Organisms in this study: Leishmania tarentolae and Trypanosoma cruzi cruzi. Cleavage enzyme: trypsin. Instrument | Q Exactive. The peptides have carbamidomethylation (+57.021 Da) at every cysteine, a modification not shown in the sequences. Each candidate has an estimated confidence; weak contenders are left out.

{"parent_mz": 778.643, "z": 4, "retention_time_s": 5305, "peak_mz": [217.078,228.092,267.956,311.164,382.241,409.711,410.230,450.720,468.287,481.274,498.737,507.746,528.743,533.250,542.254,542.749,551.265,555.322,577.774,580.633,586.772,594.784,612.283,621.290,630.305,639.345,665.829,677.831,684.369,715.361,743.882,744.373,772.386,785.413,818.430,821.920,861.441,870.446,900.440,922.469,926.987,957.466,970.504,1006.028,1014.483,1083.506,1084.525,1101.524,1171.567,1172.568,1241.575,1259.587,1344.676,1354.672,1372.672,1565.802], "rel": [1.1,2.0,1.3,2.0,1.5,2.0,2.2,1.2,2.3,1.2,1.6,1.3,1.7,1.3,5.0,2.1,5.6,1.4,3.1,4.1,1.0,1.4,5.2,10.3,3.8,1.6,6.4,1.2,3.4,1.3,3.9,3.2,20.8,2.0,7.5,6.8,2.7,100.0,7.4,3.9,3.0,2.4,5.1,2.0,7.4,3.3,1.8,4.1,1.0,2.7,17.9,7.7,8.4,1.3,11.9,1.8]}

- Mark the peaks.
  870.446 -> y18^2, 772.386 -> y16^2, 1241.575 -> b13-H2O, 1372.672 -> b14, 621.290 -> b13-H2O^2, 1344.676 -> a14, 1259.587 -> b13, 818.430 -> y7, 900.440 -> b8, 1014.483 -> b10, 821.920 -> y17^2, 665.829 -> y13^2, 551.265 -> b11^2, 970.504 -> y20^2, 542.254 -> b11-H2O^2, 580.633 -> y18^3, 1101.524 -> b11, 743.882 -> y15^2, 630.305 -> b13^2, 684.369 -> b6, 1083.506 -> b11-H2O, 577.774 -> b12-H2O^2, 926.987 -> b20^2, 1172.568 -> b12, 861.441 -> y18-H2O^2, 957.466 -> b9, 468.287 -> b4, 542.749 -> b11-NH3^2, 409.711 -> y7^2, 1006.028 -> b22^2, 785.413 -> b7, 1084.525 -> y10-NH3, 498.737 -> b10-H2O^2, 594.784 -> y11^2, 555.322 -> b5, 1354.672 -> b14-H2O, 715.361 -> y14^2, 507.746 -> b10^2, 450.720 -> b8^2, 677.831 -> b14-H2O^2, 481.274 -> internal PVGGVA, 586.772 -> b12^2, 1171.567 -> y11-NH3

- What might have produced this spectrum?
  RPTLSETDGGSASIPVGGVAASPADTSAPMRR
Confidence: 0.99

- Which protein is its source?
  Uncharacterized protein (ECC02_001355, A0A7J6YFR7, Trypanosoma cruzi), residues 304 to 335; the same sequence is also encoded elsewhere (other genes: 1).

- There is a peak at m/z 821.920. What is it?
  Ion y17^2 is the peak at m/z 821.920: the last 17 residues (VGGVAASPADTSAPMRR), charge 2+.

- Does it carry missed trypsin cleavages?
  Missed cleavage count: 1; located after R31.